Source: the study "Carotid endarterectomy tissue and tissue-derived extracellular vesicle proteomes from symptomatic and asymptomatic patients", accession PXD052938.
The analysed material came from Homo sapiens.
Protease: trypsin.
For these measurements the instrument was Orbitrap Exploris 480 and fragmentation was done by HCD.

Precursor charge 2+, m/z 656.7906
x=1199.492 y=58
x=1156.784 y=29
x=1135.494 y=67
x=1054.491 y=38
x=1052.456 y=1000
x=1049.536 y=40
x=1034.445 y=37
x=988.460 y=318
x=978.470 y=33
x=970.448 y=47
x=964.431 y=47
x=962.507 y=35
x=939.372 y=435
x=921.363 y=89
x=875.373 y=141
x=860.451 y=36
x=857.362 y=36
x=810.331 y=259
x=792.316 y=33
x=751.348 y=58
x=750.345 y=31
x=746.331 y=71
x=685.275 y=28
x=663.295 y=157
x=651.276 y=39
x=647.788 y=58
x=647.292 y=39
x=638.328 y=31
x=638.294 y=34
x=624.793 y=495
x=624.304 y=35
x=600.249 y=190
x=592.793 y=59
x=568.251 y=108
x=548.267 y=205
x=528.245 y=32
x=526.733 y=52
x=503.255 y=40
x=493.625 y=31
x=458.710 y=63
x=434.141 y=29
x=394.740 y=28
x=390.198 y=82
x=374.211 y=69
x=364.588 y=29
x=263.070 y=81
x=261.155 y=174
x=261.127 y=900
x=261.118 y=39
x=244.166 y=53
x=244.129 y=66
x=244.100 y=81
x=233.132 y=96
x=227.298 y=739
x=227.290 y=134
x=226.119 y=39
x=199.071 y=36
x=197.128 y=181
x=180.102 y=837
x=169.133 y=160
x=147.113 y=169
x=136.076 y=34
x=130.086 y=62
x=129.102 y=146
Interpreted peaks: 147.113 y(1) +K; 261.155 y(2) +N; 390.198 y(3) +E; 548.267 y(5) +GT; 663.295 y(6) +D; 810.331 y(7) +M(ox); 939.372 y(8) +E; 1052.456 y(9) +I; 526.733 y(9)^2; 1199.492 y(10) +M(ox); 600.249 y(10)^2; 261.127 b(2) +LM(ox); 374.211 b(3) +I; 503.255 b(4) +E; 129.102 y(1)-18; 130.086 y(1)-17; 244.129 y(2)-17; 746.331 y(7)-64; 792.316 y(7)-18; 875.373 y(8)-64; 921.363 y(8)-18; 988.460 y(9)-64; 1034.445 y(9)-18; 1135.494 y(10)-64; 568.251 y(10)-64^2; 197.128 b(2)-64; 233.132 a(2); 624.793 p-64^2; 647.788 p-18^2; 263.070 M(ox)D internal
Candidate peptides:
1. LM(ox)IEM(ox)DGTENK 99%
PTMs: oxidation on M2 and oxidation on M5
Elemental formula: C52H89N13O22S2
Theoretical neutral mass: 1311.5687 Da
Precursor mass error: -1.5 ppm
Bond coverage: 9 of 10
Source protein: Alpha-enolase (ENO1, P06733)
Position in protein: 93-103
Protein's organism: Homo sapiens
Order not shown by the fragments: G7-T8